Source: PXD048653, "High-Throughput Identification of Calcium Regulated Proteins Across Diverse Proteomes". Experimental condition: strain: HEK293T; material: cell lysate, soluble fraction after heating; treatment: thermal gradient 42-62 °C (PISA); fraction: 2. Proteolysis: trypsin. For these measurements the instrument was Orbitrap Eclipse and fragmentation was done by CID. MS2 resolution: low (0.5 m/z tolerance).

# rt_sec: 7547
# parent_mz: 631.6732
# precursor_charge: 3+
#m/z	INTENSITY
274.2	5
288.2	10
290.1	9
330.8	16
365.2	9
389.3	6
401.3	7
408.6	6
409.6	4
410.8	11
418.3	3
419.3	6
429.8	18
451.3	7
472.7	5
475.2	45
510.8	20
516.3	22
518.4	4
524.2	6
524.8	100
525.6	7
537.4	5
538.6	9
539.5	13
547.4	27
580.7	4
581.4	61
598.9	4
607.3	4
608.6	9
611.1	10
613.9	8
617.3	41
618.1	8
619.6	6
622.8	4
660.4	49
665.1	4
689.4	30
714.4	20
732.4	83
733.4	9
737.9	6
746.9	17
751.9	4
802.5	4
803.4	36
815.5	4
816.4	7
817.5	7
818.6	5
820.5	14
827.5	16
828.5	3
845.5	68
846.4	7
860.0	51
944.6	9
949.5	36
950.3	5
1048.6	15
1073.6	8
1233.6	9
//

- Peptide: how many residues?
  Residues: 13.

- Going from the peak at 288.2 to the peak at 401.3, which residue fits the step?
  Subtraction gives 113.1, which matches the residue mass of leucine or isoleucine (L/I) (113.1).

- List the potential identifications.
  (+304.21)-NQIC(+57.02)EVLDTDLIR, probability 99%

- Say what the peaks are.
  524.8: b6²⁺; 732.4: y6; 845.5: y7; 581.4: b7²⁺; 860.0: b12²⁺; 660.4: b3; 475.2: b5²⁺; 617.3: y5 or y10²⁺; 949.5: b5; 803.4: b11²⁺; 689.4: b9²⁺; 547.4: b2; 516.3: y4; 714.4: y6-H2O; 746.9: b10²⁺; 827.5: y7-H2O; 330.8: b3²⁺; 1048.6: b6; 820.5: b4; 410.8: b4²⁺; 288.2: y2; 944.6: y8; 1233.6: y10; 733.4: y6 iso1; 608.6: y10-H2O²⁺; 1073.6: y9; 401.3: y3; 846.4: y7 iso1; 419.3: b1; 472.7: y8²⁺; 950.3: b5 iso1; 537.4: y9²⁺; 802.5: b4-H2O

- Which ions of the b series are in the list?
  b1, b2, b3, b4, b5, b6, b7, b9, b10, b11 and b12.